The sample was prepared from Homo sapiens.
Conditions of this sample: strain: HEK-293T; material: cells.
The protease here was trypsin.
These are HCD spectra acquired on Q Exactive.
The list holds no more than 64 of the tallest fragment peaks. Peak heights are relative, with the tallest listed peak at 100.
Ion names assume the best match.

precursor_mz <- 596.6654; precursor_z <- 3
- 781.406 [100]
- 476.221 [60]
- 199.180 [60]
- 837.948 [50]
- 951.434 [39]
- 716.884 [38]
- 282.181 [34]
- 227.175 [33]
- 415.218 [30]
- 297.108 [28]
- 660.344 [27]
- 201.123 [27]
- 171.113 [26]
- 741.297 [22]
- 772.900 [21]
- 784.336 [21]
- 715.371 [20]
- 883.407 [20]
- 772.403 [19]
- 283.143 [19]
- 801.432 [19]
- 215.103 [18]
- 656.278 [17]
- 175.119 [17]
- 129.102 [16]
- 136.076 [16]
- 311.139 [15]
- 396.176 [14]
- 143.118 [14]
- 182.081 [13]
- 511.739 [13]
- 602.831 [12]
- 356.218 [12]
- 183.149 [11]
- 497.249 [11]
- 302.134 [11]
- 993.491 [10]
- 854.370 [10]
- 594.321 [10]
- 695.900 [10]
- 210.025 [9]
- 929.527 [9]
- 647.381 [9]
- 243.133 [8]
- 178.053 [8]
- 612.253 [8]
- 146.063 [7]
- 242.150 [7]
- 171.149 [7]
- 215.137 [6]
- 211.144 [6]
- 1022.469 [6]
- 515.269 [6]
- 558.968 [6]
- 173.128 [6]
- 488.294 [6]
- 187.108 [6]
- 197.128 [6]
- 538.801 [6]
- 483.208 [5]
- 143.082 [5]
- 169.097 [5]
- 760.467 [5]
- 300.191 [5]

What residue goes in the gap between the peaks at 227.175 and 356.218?
The difference is 129.043, which corresponds to glutamate (E), residue mass 129.043.

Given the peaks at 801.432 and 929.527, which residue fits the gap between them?
The gap comes to 128.095. The residue that fits is lysine (K), residue mass 128.095.

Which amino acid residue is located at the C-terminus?
Arginine, i.e. R.

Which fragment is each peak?
175.12 (y1 +R); 488.29 (y4 +GQK); 801.43 (y7 +GQQ); 929.53 (y8 +K); 538.80 (y9 2+ +F); 602.83 (y10 2+ +Q); 660.34 (y11 2+ +D); 716.88 (y12 2+ +L); 781.41 (y13 2+ +E); 837.95 (y14 2+ +L); 558.97 (y14 3+); 227.18 (b2 +IL); 356.22 (b3 +E); 594.32 (y10-NH3 2+); 772.40 (y13-H2O 2+); 772.90 (y13-NH3 2+); 199.18 (a2)

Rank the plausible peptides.
1. ILELDQFKGQQGQKR (prob. 99%)